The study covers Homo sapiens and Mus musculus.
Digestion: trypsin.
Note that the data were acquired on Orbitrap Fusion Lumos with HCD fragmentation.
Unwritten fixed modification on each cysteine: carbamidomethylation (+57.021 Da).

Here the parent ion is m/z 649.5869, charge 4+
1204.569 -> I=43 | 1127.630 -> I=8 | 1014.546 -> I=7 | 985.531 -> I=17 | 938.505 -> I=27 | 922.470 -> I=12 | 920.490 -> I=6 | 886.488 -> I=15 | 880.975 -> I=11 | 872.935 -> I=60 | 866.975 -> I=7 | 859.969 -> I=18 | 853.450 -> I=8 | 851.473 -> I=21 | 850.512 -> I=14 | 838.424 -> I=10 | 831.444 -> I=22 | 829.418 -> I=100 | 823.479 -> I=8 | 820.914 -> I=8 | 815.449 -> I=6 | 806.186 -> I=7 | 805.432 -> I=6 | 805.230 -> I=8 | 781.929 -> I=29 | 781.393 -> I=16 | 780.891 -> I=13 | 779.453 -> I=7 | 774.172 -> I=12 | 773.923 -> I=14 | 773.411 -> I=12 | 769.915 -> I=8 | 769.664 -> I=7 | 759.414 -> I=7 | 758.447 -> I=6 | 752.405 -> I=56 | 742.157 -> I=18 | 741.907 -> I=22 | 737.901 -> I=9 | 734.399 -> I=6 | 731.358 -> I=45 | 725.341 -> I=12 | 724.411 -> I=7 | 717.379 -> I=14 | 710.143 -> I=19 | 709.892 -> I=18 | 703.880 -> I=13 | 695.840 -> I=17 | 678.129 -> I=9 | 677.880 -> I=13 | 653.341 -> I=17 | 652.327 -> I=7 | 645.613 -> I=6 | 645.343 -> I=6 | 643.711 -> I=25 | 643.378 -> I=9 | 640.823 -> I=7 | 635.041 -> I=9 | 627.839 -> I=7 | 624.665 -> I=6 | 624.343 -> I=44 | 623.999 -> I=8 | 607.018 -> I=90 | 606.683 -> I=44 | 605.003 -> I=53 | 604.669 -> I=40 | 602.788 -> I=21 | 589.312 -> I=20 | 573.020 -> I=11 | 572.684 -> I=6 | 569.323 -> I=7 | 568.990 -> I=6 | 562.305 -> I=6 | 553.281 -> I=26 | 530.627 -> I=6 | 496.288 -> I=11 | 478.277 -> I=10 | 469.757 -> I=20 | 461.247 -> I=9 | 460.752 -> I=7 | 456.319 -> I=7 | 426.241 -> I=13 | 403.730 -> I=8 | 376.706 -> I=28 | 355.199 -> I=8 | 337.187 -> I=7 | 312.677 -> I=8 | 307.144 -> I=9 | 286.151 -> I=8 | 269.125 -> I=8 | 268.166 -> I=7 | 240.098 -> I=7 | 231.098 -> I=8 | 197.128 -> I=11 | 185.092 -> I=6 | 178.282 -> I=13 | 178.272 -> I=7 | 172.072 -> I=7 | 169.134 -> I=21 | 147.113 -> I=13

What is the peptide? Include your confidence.
ERPLQQVSPVASVPWRSHSFCK, probability 99%

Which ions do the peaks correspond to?
y1 147.113
y2 307.144
y9 1204.569
y9++ 602.788
y10++ 652.327
y11++ 695.840
y12++ 731.358
y13++ 780.891
y14++ 829.418
y14+++ 553.281
y15++ 872.935
y16++ 922.470
b2 286.151
b4 496.288
b5 624.343
b5++ 312.677
b6 752.405
b6++ 376.706
b7 851.473
b7++ 426.241
b8 938.505
b8++ 469.757
b2-NH3 269.125
b4-H2O 478.277
b6-H2O 734.399
b8-H2O 920.490
b8-H2O++ 460.752
b8-NH3++ 461.247
a6 724.411
a7 823.479
int(PV-CO) 169.134
int(SP) 185.092
int(PV) 197.128
int(PVA) 268.166
int(SPVA) 355.199
y13++ 13C 781.393